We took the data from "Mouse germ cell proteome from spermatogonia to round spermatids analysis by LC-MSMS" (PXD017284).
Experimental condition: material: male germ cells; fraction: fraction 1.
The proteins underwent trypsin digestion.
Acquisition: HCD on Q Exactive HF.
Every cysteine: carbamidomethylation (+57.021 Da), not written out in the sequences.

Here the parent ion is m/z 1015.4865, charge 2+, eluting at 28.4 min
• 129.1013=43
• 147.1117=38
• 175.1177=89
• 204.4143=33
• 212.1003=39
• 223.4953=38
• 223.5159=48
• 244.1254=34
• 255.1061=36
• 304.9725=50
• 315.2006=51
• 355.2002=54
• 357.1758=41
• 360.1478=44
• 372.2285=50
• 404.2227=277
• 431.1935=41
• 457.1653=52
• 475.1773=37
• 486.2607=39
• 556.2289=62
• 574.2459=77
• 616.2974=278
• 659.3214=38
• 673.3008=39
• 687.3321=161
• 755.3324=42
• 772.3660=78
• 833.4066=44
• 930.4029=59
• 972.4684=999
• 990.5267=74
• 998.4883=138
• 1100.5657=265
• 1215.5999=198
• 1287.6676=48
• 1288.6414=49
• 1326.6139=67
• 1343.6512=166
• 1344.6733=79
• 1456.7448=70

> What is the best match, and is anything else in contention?
  GSQSDVLQDKPSTAPDAASR (confidence 0.99)

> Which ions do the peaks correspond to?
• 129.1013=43 [?]
• 147.1117=38 [?]
• 175.1177=89 [y1]
• 204.4143=33 [?]
• 212.1003=39 [?]
• 223.4953=38 [?]
• 223.5159=48 [?]
• 244.1254=34 [?]
• 255.1061=36 [b3-H2O]
• 304.9725=50 [?]
• 315.2006=51 [?]
• 355.2002=54 [?]
• 357.1758=41 [LQD internal]
• 360.1478=44 [b4]
• 372.2285=50 [?]
• 404.2227=277 [y4]
• 431.1935=41 [?]
• 457.1653=52 [b5-H2O]
• 475.1773=37 [b5]
• 486.2607=39 [?]
• 556.2289=62 [b6-H2O]
• 574.2459=77 [b6]
• 616.2974=278 [y6]
• 659.3214=38 [?]
• 673.3008=39 [?]
• 687.3321=161 [b7]
• 755.3324=42 [?]
• 772.3660=78 [?]
• 833.4066=44 [?]
• 930.4029=59 [b9]
• 972.4684=999 [y10]
• 990.5267=74 [?]
• 998.4883=138 [?]
• 1100.5657=265 [y11]
• 1215.5999=198 [y12]
• 1287.6676=48 [?]
• 1288.6414=49 [?]
• 1326.6139=67 [b13-NH3]
• 1343.6512=166 [b13]
• 1344.6733=79 [?]
• 1456.7448=70 [y14]

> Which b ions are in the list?
b4, b5, b6, b7, b9 and b13.

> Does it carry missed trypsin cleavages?
No missed sites.

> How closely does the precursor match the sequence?
The theoretical m/z is 1015.4929, which gives an error of -6.3 ppm.

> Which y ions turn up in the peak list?
y1, y4, y6, y10, y11, y12 and y14.